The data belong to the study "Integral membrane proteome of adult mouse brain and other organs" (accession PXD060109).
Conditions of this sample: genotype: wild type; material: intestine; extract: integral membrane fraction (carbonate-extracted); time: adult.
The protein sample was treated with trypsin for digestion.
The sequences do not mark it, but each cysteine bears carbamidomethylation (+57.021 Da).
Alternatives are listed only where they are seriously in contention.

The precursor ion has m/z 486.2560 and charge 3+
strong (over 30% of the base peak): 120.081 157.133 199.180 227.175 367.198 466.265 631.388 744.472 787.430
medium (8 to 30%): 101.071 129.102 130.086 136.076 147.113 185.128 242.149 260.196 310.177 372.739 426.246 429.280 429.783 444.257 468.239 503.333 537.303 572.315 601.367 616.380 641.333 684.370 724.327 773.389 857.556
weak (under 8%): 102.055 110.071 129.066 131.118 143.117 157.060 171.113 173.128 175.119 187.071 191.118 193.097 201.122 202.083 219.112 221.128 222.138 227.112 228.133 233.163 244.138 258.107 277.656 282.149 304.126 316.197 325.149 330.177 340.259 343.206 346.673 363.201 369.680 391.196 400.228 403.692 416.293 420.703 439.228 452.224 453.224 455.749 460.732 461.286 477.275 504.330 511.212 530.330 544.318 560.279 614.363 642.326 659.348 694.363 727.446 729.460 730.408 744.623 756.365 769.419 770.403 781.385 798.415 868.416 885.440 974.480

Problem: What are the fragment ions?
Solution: 147.113: y1 +K; 310.177: y2 +Y; 367.198: y3 +G; 466.265: y4 +V; 537.303: y5 +A; 684.370: y6 +F; 798.415: y7 +N; 885.440: y8 +S; 244.138: b2 +SR; 343.206: b3 +V; 444.257: b4 +T; 572.315: b5 +Q; 659.348: b6 +S; 330.177: b6^2; 773.389: b7 +N; 460.732: b8^2 +F; 129.102: y1-18; 130.086: y1-17; 781.385: y7-17; 391.196: y7-17^2; 868.416: y8-17; 227.112: b2-17; 426.246: b4-18; 277.656: b5-18^2; 641.333: b6-18; 642.326: b6-17; 756.365: b7-17; 452.224: b8-17^2; 544.318: a5; 228.133: internal AVG; 101.071: immonium Q; 120.081: immonium F; 136.076: immonium Y

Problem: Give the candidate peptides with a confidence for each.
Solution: {"SRVTQSNFAVGYK": 0.99}
Probable second peptide in the scan: ALGEANGVLK, 2+, precursor 486.28. Ions: 185.128: b2; 242.149: b3; 260.196: y2; 530.330: y5; 601.367: y6; 730.408: y7; 787.430: y8